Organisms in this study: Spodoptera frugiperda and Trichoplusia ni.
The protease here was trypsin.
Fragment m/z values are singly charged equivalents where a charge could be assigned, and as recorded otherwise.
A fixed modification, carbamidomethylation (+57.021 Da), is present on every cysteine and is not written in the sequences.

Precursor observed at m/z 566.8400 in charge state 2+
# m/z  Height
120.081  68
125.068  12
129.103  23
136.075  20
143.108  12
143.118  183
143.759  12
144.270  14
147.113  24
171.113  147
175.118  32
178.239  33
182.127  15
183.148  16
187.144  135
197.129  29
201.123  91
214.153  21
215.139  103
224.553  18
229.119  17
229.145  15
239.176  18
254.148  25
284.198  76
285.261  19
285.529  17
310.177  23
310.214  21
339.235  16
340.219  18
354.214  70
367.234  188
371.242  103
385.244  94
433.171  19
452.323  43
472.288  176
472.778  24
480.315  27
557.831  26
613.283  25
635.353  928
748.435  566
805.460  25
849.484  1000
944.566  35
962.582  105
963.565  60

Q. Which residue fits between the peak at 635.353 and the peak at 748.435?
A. For a gap of 113.082, the match is leucine or isoleucine (L/I), with residue mass 113.084.

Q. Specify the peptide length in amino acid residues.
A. 10 residues long.

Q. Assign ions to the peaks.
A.
| m/z | ion |
|---|---|
| 175.118 | y1 |
| 371.242 | y3 |
| 472.288 | y4 |
| 635.353 | y5 |
| 748.435 | y6 |
| 849.484 | y7 |
| 171.113 | b2 |
| 284.198 | b3 |
| 385.244 | b4 |
| 354.214 | y3-NH3 |
| 944.566 | y8-H2O |
| 472.778 | y8-H2O++ |
| 367.234 | b4-H2O |
| 480.315 | b5-H2O |
| 143.118 | a2 |
| 557.831 | parent-H2O++ |
| 187.144 | internal LT-CO |
| 197.129 | internal PV |
| 215.139 | internal LT |
| 136.075 | immonium Y |

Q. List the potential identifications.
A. {"GLLTIYTPVR": 0.99}

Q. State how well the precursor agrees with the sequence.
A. The m/z should be 566.8399 in theory, so the error is +0.2 ppm.

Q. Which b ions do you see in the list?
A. b2, b3 and b4.

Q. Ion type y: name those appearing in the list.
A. y1, y3, y4, y5, y6 and y7.

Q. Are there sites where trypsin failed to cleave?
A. No.